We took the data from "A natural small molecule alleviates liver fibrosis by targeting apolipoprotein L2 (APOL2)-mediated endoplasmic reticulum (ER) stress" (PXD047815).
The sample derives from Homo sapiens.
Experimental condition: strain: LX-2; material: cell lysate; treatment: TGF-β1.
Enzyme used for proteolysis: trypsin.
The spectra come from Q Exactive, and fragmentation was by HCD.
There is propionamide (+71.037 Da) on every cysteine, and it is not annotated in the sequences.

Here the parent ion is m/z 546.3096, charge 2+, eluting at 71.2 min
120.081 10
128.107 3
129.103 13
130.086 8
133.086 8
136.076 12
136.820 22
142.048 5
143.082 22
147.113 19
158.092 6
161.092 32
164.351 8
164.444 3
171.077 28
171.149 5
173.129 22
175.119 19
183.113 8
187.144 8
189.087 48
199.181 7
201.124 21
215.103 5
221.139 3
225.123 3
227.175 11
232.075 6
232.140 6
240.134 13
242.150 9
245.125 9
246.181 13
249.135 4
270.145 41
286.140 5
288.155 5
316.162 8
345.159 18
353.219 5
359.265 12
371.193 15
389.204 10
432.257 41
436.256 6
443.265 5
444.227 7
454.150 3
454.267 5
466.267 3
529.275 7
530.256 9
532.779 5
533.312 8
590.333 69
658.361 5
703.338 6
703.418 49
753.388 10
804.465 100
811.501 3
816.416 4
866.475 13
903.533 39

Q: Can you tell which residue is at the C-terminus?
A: Lysine, symbol K.

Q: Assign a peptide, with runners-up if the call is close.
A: {"STVTLGCLVK": 0.99}

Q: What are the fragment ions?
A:
  804.465 y7
  590.333 y5
  703.418 y6
  189.087 b2
  270.145 b3-H2O
  903.533 y8
  161.092 a2
  171.077 b2-H2O
  173.129 TV-CO internal
  201.124 TV internal
  147.113 y1
  345.159 LGC internal
  371.193 b4-H2O
  246.181 y2
  129.103 y1-H2O
  359.265 y3
  389.204 b4
  130.086 y1-NH3
  183.113 TV-H2O internal
  533.312 y4
  444.227 GCLV internal
  232.075 GC internal
  443.265 y8-H2O++
  288.155 b3

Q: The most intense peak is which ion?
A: m/z 804.465 is identified as y7, representing the last 7 residues (TLGCLVK), charge 1+.

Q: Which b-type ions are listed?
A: b2, b3 and b4.

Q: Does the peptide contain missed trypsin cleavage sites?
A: It has none.

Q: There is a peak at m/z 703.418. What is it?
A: The peak at m/z 703.418 is the ion y6, which here means the last 6 residues (LGCLVK), charge 1+.